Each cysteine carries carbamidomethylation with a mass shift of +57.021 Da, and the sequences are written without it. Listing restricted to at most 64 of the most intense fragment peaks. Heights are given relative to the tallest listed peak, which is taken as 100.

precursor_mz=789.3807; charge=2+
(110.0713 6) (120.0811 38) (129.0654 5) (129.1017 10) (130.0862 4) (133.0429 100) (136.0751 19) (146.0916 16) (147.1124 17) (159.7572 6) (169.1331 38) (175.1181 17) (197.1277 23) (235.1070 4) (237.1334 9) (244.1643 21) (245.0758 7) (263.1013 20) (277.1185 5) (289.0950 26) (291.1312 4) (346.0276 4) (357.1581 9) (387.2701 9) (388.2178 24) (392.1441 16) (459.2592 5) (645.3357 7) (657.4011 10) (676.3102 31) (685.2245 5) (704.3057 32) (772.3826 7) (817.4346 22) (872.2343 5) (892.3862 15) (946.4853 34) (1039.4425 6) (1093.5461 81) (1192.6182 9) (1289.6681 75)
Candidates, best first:
1. GACPVFECGNVVLR, probability 99%
Mods: only the fixed ones
Mass error: -1.4 ppm
Matched intensity: 63%
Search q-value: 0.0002
Organism: Homo sapiens
Observed mass: 1576.747 Da
Residues the ladder does not order: G1-A2, G9-V11, V12-L13
Ions assigned:
(110.0713 6)(?) (120.0811 38)(Imm-F) (129.0654 5)(b2) (129.1017 10)(?) (130.0862 4)(?) (133.0429 100)(Imm-C(cam)) (136.0751 19)(?) (146.0916 16)(?) (147.1124 17)(?) (159.7572 6)(?) (169.1331 38)(int PV-CO) (175.1181 17)(y1) (197.1277 23)(int PV) (235.1070 4)(?) (237.1334 9)(?) (244.1643 21)(?) (245.0758 7)(?) (263.1013 20)(?) (277.1185 5)(int FE) (289.0950 26)(b3) (291.1312 4)(?) (346.0276 4)(?) (357.1581 9)(int CPV) (387.2701 9)(y3) (388.2178 24)(?) (392.1441 16)(?) (459.2592 5)(?) (645.3357 7)(y11++) (657.4011 10)(y6) (676.3102 31)(?) (685.2245 5)(?) (704.3057 32)(?) (772.3826 7)(?) (817.4346 22)(y7) (872.2343 5)(?) (892.3862 15)(?) (946.4853 34)(y8) (1039.4425 6)(?) (1093.5461 81)(y9) (1192.6182 9)(y10) (1289.6681 75)(y11)

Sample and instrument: This sample is of Homo sapiens origin. Conditions of this sample: material: cerebrospinal fluid. Digestion enzyme: trypsin. Instrument of acquisition: Q Exactive. The peak lists were processed by MaxQuant, which moves fragments of known charge to their 1+ m/z.